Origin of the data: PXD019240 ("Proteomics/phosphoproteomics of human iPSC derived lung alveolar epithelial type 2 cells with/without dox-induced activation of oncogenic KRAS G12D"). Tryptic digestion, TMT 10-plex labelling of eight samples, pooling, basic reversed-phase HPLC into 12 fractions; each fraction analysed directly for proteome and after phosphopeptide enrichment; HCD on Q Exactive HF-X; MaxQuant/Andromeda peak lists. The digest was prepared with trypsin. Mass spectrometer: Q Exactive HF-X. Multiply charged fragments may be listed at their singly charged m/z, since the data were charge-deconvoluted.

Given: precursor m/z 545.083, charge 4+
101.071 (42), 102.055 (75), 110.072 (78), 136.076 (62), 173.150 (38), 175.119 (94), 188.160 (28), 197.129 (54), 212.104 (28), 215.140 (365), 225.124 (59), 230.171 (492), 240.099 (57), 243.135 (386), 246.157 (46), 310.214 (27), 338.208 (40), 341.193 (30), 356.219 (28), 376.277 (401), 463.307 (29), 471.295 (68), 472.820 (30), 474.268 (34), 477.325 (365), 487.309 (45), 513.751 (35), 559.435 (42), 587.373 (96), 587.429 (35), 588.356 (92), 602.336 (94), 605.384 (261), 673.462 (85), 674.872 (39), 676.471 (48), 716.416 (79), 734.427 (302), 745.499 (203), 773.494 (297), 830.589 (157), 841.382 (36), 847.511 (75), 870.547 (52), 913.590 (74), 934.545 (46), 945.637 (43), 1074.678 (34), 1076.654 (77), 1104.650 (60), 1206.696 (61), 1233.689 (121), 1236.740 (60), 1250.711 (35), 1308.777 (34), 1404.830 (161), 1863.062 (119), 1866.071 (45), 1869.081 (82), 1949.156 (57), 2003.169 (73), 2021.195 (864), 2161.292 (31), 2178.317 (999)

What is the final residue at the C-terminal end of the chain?
It is lysine (K).

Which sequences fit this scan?
[TMT6plex]-K[TMT6plex]GEPAYENPK[TMT6plex]K[TMT6plex]
Confidence in the match: secure

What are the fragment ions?
y1 at 376.277, y3 at 830.589, y4^2 at 472.820, y6 at 1236.740, y8 at 1404.830, b1 at 587.429, b3 at 773.494, b4 at 870.547, b5^2 at 471.295, b6 at 1104.650, b7 at 1233.689, a1 at 559.435, a3 at 745.499, a6 at 1076.654, immonium E at 102.055, immonium Y at 136.076, cleaved tag at 230.171

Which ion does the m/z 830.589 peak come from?
Ion y3 is the peak at m/z 830.589: the last 3 residues (PKK), charge 1+.

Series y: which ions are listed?
y1, y3, y4, y6 and y8.

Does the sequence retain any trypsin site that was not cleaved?
Yes, 2; the enzyme did not cut after K1 and K10.

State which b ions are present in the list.
b1, b3, b4, b5, b6 and b7.